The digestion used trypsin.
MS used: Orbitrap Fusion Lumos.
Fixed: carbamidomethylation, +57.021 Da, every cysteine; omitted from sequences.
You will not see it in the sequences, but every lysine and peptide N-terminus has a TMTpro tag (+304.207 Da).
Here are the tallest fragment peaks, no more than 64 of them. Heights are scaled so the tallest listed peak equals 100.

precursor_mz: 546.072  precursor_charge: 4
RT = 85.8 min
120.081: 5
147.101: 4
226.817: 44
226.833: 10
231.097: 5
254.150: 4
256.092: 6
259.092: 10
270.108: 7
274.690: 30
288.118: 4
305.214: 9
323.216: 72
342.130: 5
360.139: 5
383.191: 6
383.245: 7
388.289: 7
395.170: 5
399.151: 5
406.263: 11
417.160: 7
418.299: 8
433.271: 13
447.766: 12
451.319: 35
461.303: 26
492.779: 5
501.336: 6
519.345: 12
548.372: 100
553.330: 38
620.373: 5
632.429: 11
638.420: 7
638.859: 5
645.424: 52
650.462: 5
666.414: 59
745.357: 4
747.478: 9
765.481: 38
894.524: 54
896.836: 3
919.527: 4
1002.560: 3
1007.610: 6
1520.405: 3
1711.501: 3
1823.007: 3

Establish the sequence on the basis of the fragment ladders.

Precursor m/z 546.072, charge 4+, neutral mass 2180.259 Da.

Start at 19.018 (water plus a proton) and follow the y series from the C-terminus:
y1 451.319: +432.301 = K(+304.21)
y2 548.372: +97.053 = P
y3 645.424: +97.052 = P
Beyond the last y ion, up to the whole peptide (MH+): 1535.84 = a gap, not read here

b series read N-terminus first; origin at a proton (1.007):
b1 406.263: +405.256 = T with the terminal +304.21
b2 553.330: +147.067 = F
b3 666.414: +113.084 = L/I
b4 765.481: +99.067 = V
b5 894.524: +129.043 = E
b6 1007.610: +113.086 = L/I

Given the precursor mass, the b ion at 1007.610 and the y ion at 645.424 break bonds that are 529.24 apart: a gap, not read here

Result: TFLVEL<gap 529.24>PPK, incomplete where a mass is shown. Read L as L or I.

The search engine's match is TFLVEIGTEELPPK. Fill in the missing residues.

GTEEL weighs 529.238, for the gap of 529.24.
The peptide's calculated mass is 2180.259 Da.

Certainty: almost certain
Marked peaks:
548.37,y2
323.22,y3^2+
666.41,b3
894.52,b5
645.42,y3
553.33,b2
765.48,b4
451.32,y1
274.69,y2^2+
406.26,b1
259.09,int EE
747.48,b4-H2O
305.21,tag ion
417.16,int GTEE
638.42,a3
270.11,int GTE-H2O
1007.61,b6
231.10,int TE
120.08,immonium F
342.13,int TEE-H2O
360.14,int TEE
288.12,int GTE